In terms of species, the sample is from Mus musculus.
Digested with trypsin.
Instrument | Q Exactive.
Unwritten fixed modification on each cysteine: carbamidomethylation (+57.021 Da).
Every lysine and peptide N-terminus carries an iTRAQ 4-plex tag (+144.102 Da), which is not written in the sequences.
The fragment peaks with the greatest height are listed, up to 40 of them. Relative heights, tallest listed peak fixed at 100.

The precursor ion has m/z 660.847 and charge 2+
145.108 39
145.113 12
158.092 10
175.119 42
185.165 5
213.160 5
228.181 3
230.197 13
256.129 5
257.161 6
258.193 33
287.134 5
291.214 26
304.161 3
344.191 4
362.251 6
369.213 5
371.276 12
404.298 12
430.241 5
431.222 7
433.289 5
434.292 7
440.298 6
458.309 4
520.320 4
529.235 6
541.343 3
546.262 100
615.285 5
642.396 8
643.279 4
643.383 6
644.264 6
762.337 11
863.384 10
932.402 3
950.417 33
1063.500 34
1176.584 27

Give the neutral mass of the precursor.
First m/z − 1.00728, then × 2: 1319.679 Da.

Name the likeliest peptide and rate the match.
IISTTN[+0.9840]GGQER
Confidence in the match: 0.99

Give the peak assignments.
175.119 is y1, 304.161 is y2, 546.262 is y5, 762.337 is y7, 863.384 is y8, 950.417 is y9, 1063.500 is y10, 258.193 is b1, 371.276 is b2, 458.309 is b3, 158.092 is y1-NH3, 287.134 is y2-NH3, 529.235 is y5-NH3, 643.279 is y6-H2O, 644.264 is y6-NH3, 932.402 is y9-H2O, 440.298 is b3-H2O, 541.343 is b4-H2O, 642.396 is b5-H2O, 230.197 is a1, 145.108 is cleaved tag

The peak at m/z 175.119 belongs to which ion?
m/z 175.119 = y1; the last residue (R), charge 1+.

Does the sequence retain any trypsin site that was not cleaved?
None present.

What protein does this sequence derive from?
Amine oxidase [flavin-containing] B (Maob, Q8BW75), residues 198 to 208.